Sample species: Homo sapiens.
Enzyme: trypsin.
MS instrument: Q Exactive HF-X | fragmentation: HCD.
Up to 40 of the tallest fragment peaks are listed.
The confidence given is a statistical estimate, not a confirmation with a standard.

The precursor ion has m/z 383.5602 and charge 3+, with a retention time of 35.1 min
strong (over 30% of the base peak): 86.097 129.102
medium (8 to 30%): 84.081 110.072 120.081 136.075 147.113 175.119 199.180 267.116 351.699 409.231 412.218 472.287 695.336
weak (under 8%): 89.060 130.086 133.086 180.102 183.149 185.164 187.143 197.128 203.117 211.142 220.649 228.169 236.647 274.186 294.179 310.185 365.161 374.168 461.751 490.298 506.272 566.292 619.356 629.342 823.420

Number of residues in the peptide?
Residues: 9.

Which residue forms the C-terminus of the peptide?
Arginine, written R.

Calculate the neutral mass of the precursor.
1147.659 Da, obtained as 3 × (m/z − 1.00728).

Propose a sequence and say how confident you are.
LIVKEYEVR, probability 0.99

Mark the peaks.
y1 175.119
y2 274.186
y4 566.292
y5 695.336
y6++ 412.218
y7++ 461.751
a2 199.180
Imm-K-NH3 84.081
Imm-L/I 86.097
Imm-Y 136.075